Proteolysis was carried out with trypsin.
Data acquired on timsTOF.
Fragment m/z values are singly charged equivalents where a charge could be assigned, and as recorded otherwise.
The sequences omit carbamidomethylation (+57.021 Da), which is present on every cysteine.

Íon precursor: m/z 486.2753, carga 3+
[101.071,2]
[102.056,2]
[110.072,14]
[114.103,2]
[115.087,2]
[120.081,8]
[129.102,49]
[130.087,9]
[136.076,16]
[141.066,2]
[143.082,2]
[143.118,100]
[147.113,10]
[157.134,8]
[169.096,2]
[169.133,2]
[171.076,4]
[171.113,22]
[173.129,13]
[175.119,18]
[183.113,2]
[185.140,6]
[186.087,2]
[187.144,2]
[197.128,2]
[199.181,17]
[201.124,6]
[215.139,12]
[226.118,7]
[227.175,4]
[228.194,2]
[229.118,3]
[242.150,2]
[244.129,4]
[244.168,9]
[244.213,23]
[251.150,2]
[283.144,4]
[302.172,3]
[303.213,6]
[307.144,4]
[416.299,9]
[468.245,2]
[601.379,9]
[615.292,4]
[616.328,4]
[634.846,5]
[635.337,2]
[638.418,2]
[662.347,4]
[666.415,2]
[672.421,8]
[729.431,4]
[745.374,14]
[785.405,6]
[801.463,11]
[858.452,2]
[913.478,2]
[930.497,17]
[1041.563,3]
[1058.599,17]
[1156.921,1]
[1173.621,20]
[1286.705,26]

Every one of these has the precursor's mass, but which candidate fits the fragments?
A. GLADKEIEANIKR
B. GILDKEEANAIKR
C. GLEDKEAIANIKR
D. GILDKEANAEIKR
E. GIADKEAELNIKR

Answer: B (GILDKEEANAIKR). Count of matched b and y ions: 7 for A, 13 for B, 6 for C, 9 for D and 6 for E.

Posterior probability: 99%
Annotated peaks:
y1	175.119
y2	303.213
y3	416.299
y4^2+	244.168
y5	601.379
y6	672.421
y7	801.463
y8	930.497
y9	1058.599
y10	1173.621
y11	1286.705
b2	171.113
b7	785.405
y8-17	913.478
y9-17	1041.563
y11-18^2+	634.846
y11-17^2+	635.337
a2	143.118
int. AN	186.087
int. IL-28	199.181
int. LD-28	201.124
int. IL	227.175
int. LD	229.118
int. DK	244.129
immonium E	102.056